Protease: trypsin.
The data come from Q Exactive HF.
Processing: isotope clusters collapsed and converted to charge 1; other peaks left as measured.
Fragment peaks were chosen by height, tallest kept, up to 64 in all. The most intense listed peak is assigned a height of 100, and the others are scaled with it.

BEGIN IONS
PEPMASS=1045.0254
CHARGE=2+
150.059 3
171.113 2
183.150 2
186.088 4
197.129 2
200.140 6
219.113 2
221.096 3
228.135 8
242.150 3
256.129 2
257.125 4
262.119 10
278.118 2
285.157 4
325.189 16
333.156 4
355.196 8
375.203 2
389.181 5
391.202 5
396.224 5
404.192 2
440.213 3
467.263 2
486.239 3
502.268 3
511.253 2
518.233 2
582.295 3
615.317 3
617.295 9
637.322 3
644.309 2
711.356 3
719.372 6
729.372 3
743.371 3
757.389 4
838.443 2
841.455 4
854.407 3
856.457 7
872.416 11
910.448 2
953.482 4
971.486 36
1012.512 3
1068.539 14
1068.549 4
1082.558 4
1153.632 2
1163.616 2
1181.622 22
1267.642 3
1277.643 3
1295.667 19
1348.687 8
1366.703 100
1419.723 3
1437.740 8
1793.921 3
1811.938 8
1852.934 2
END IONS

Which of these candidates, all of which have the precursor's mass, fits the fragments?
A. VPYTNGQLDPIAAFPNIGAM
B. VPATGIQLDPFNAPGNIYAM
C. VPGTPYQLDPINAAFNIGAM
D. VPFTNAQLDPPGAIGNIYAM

VPGTPYQLDPINAAFNIGAM, listed as C. Tally of matched b and y ions: 6 for A, 3 for B, 16 for C and 3 for D.

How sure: secure
Peak assignments: 150.059: y(1) +M | 221.096: y(2) +A | 278.118: y(3) +G | 391.202: y(4) +I | 197.129: b(2) +VP | 355.196: b(4) +GT | 615.317: b(6) +PY | 743.371: b(7) +Q | 856.457: b(8) +L | 971.486: b(9) +D | 1068.539: b(10) +P | 1181.622: b(11) +I | 1295.667: b(12) +N | 1366.703: b(13) +A | 1437.740: b(14) +A | 1811.938: b(17) +FNI | 838.443: b(8)-H2O | 953.482: b(9)-H2O | 1163.616: b(11)-H2O | 1348.687: b(13)-H2O | 1419.723: b(14)-H2O | 1793.921: b(17)-H2O | 1153.632: a(11) | 171.113: int(IG) | 186.088: int(NA) | 200.140: int(IN-CO) | 219.113: int(AF) | 228.135: int(IN) | 242.150: int(QL) | 256.129: int(PGT) | 257.125: int(NAA) | 262.119: int(FN) | 285.157: int(NIG) | 325.189: int(PIN) | 333.156: int(AFN) | 375.203: int(FNI) | 389.181: int(PYQ) | 396.224: int(PINA) | 404.192: int(NAAF) | 440.213: int(DPIN) | 467.263: int(PINAA) | 502.268: int(PYQL) | 617.295: int(PYQLD) | 644.309: int(PGTPYQ)